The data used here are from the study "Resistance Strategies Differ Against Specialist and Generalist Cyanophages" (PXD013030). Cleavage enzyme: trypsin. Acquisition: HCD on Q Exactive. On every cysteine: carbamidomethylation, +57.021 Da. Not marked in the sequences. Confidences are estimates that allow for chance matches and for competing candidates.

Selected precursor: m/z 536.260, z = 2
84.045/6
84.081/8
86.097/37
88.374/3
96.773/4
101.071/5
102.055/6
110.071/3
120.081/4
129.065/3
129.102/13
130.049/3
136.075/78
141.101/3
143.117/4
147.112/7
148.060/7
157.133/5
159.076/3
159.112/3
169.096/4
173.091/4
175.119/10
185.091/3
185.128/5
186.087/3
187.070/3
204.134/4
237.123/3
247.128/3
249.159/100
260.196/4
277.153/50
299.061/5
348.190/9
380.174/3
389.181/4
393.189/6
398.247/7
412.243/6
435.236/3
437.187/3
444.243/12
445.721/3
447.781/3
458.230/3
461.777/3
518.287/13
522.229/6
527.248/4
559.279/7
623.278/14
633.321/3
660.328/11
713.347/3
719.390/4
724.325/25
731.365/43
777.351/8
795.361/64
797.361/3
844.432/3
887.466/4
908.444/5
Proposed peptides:
1) YLATTEAM[Oxidation]R (confidence 99%)
Modified residues: oxidation on M8 | Elemental formula: C45H74N12O16S | Theoretical neutral mass: 1070.5066 Da | Share of listed intensity explained: 74% | Bond coverage: 7 of 8 | Precursor neutral mass: 1070.505 Da
Marked peaks: immonium E-H2O = 84.045 | immonium L/I = 86.097 | immonium E = 102.055 | immonium Y = 136.075 | int LA-CO = 157.133 | int AT = 173.091 | y1 = 175.119 | int LA = 185.128 | a2 = 249.159 | b2 = 277.153 | b3 = 348.190 | y7-H2O++ = 389.181 | y3 = 393.189 | y8-H2O++ = 445.721 | y4-CH4SO = 458.230 | y4 = 522.229 | precursor-H2O++ = 527.248 | y5-CH4SO = 559.279 | y5 = 623.278 | y6-CH4SO = 660.328 | y6 = 724.325 | y7-CH4SO = 731.365 | y7-H2O = 777.351 | y7 = 795.361 | y8 = 908.444